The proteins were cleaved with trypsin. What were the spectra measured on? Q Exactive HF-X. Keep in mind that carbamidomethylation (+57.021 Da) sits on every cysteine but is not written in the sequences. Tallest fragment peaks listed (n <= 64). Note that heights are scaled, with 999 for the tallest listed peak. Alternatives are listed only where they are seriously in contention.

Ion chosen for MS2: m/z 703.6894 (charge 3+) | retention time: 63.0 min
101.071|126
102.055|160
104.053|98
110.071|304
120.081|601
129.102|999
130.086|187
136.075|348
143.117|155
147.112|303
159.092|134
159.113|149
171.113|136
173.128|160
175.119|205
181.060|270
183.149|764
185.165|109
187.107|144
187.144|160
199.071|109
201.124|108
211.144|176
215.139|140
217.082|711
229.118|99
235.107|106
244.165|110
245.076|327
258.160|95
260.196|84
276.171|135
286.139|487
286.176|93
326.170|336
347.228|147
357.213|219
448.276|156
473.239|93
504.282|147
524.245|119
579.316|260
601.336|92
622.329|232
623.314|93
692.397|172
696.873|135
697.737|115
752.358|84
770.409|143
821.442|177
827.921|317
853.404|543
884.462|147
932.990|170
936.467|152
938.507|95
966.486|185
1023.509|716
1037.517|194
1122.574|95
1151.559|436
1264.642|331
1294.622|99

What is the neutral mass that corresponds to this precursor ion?
The m/z less the proton mass (1.00728), all multiplied by 3, is 2108.046 Da.

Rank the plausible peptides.
DEPIDFKINTDEIMTSLK
ID confidence: 0.99

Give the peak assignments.
129.102 is y1-18 | 217.082 is a2 | 120.081 is imm. F | 1151.559 is y10 | 326.170 is int(PID) | 1264.642 is y11 | 245.076 is b2 | 827.921 is y14(2+) | 147.112 is y1 | 579.316 is y5 | 622.329 is y16(3+) | 1037.517 is y9 | 130.086 is y1-17 | 821.442 is y7 | 692.397 is y6 | 932.990 is y16(2+) | 102.055 is imm. E | 448.276 is y4 | 936.467 is y8 | 504.282 is int(IDFK) | 884.462 is y15(2+) | 347.228 is y3 | 770.409 is y13(2+) | 696.873 is y12(2+) | 104.053 is imm. M | 473.239 is int(PIDF) | 601.336 is int(PIDFK) | 260.196 is y2